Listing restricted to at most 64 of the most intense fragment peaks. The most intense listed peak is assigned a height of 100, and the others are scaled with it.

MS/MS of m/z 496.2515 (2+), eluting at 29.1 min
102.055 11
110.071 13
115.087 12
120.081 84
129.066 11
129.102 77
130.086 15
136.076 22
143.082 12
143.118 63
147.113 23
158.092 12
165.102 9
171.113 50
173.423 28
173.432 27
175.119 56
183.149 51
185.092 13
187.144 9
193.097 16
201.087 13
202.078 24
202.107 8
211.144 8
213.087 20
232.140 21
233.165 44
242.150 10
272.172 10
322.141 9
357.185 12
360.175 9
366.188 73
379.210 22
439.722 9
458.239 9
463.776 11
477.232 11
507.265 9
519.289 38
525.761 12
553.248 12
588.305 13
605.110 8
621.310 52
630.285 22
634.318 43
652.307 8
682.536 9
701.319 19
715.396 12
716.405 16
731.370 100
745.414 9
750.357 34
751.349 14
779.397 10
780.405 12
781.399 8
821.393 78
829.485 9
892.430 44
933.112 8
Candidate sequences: {"VAAENQFGR": "99%"}
Modifications: none; Theoretical neutral mass: 990.4883 Da; Precursor mass error: +0.2 ppm; Backbone bonds with an ion: 8 of 8; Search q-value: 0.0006
Peak identities: 102.055 is imm. E, 120.081 is imm. F, 143.118 is a2, 158.092 is y1-NH3, 171.113 is b2, 175.119 is y1, 232.140 is y2, 242.150 is b3, 379.210 is y3, 507.265 is y4, 621.310 is y5, 750.357 is y6, 821.393 is y7, 892.430 is y8

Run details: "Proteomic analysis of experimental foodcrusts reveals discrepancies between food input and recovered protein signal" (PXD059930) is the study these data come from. The peptides result from digestion with trypsin. Instrument: Orbitrap Fusion (fragmentation by HCD).